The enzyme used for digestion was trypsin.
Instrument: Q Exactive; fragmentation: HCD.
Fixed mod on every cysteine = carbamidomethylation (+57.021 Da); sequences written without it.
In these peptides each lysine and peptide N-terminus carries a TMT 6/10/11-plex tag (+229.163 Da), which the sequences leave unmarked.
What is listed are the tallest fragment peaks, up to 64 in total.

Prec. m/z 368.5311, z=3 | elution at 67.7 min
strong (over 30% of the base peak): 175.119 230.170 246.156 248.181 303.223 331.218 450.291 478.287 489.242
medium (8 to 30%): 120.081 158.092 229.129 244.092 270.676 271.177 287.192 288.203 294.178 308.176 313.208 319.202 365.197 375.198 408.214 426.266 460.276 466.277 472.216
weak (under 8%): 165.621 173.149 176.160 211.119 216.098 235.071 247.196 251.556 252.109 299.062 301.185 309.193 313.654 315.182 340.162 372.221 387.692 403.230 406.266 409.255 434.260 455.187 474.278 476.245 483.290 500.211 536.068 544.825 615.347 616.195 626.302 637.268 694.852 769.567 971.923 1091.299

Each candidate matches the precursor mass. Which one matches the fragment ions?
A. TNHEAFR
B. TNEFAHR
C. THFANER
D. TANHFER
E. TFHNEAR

Choose E, TFHNEAR. Compare the matched b and y ions: 2 for A, 2 for B, 5 for C, 2 for D and 11 for E.

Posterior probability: 99%
Peak annotations: 331.218 b1 | 478.287 b2 | 175.119 y1 | 246.156 y2 | 450.291 a2 | 489.242 y4 | 230.170 tag ion | 303.223 a1 | 158.092 y1-NH3 | 472.216 y4-NH3 | 120.081 F immonium | 375.198 y3 | 229.129 y2-NH3 | 460.276 b2-H2O | 308.176 b3++ | 244.092 int(NE) | 365.197 b4++ | 313.654 y5++ | 216.098 int(NE-CO) | 626.302 y5 | 252.109 int(HN) | 615.347 b3